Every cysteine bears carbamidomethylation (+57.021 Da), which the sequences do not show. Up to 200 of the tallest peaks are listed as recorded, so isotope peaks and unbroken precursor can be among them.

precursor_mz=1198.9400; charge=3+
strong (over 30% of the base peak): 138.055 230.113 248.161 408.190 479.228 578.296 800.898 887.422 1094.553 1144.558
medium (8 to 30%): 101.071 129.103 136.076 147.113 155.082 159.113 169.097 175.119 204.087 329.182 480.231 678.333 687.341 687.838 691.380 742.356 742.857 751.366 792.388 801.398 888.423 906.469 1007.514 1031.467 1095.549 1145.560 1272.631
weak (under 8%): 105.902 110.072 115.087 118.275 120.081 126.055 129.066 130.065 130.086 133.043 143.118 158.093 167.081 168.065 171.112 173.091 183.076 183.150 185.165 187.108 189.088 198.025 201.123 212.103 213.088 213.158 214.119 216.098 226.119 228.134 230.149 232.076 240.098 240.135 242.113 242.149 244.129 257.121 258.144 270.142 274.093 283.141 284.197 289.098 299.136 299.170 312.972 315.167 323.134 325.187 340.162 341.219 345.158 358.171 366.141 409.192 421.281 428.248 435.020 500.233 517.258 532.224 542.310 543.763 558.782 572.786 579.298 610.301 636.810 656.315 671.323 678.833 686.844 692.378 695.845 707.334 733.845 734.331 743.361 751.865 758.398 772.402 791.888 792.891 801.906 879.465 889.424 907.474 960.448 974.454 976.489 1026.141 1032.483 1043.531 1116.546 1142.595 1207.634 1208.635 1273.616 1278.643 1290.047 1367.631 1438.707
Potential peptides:
1) SVAQRTEDSGLQTQVIAAATQCALSTSQLVACTK isolated at M+1 (0.90)
Calculated monoisotopic mass: 3592.7825 Da
Intensity explained: 77%
Backbone bonds with an ion: 23 of 33
Source protein: Talin-1 (TLN1, Q9Y490)
Location: 688-721
Taxon: Homo sapiens
Observed mass: 3593.798 Da (M+1 peak)
Stretches of unproven order: S1-V2, Q4-R5, T6-E7, I16-Q21, C22-A23, S27-Q28
Interpreted peaks:
147.113,y1+
248.161,y2+
408.190,y3+
479.228,y4+
578.296,y5+
691.380,y6+
906.469,y8+
1007.514,y9+
1094.553,y10+
1207.634,y11+
1438.707,y13+
187.108,b2+
258.144,b3+
542.310,b5+
772.402,b7+
887.422,b8+
974.454,b9+
1031.467,b10+
1144.558,b11+
572.786,b11++
1272.631,b12+
636.810,b12++
687.341,b13++
751.366,b14++
800.898,b15++
129.103,y1-H2O+
130.086,y1-NH3+
169.097,b2-H2O+
240.135,b3-H2O+
678.333,b13-H2O++
742.356,b14-H2O++
791.888,b15-H2O++
792.388,b15-NH3++
159.113,a2+
230.149,a3+
143.118,VA-CO internal
155.082,AT-H2O internal
171.112,VA internal
173.091,AT internal
185.165,VI-CO internal
189.088,ST internal
201.123,LS internal
212.103,QT-H2O internal
213.158,VI internal
214.119,AAA internal
216.098,SQ internal
226.119,AAT-H2O internal
228.134,QV internal
230.113,QT internal
232.076,CA internal
242.149,LQ internal
244.129,AAT internal
284.197,VIA internal
289.098,QC internal
299.170,VAQ internal
315.167,AAAT internal
329.182,TQV internal
340.162,QTQ-H2O internal
341.219,QVI internal
345.158,CAL internal
358.171,QTQ internal
428.248,SQLV internal
101.071,imm. Q
133.043,imm. C(cam)
409.192,y3+ 13C
480.231,y4+ 13C
579.298,y5+ 13C
678.833,b13-H2O++ 13C
687.838,b13++ 13C
692.378,y6+ 13C
742.857,b14-H2O++ 13C
743.361,b14-H2O++ 13C2
751.865,b14++ 13C
792.891,b15-NH3++ 13C
801.398,b15++ 13C
801.906,b15++ 13C2
888.423,b8+ 13C
889.424,b8+ 13C2
907.474,y8+ 13C
1095.549,y10+ 13C
1145.560,b11+ 13C
1208.635,y11+ 13C

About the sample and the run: Biological source: Homo sapiens. Conditions of this sample: material: primary fibroblasts; treatment: untreated control; extract: cytoplasmic fraction; method: LC-MS/MS data-dependent, Q Exactive, label-free. Peptides were produced with trypsin as the protease. Fragmentation type: HCD.